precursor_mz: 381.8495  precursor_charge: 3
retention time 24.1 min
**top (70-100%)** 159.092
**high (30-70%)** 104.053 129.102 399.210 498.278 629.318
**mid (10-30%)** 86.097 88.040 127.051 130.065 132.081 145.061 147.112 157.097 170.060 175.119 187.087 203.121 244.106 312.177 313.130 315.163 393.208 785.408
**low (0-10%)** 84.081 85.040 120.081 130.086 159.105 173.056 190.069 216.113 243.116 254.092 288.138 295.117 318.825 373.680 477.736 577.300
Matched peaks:
imm. W: 159.092
y3: 399.210
y5: 629.318
int(GV-CO): 129.102
y4: 498.278
imm. M: 104.053
y5^2: 315.163
a2: 145.061
a1: 88.040
y7^2: 393.208
y1: 175.119
int(GV): 157.097
y2: 312.177
int(GW): 244.106
y7: 785.408
int(GW-CO): 216.113
int(GVM): 288.138
b2: 173.056
y8-NH3^2: 477.736
Peptide candidates: {"N(deam)GWGVMVSHR": "99%"}
Modifications: deamidation on N1
Precursor mass error: -2.1 ppm
Backbone bonds with an ion: 7 of 9
Precursor neutral mass: 1142.527 Da

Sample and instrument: The analysed material came from Homo sapiens. Experimental condition: run type: fraction series; strain: Hep3B; material: cells; health: hepatocellular carcinoma; method: Q Exactive, data-dependent LC-MS/MS; fraction: fraction 6. Fragmented by HCD.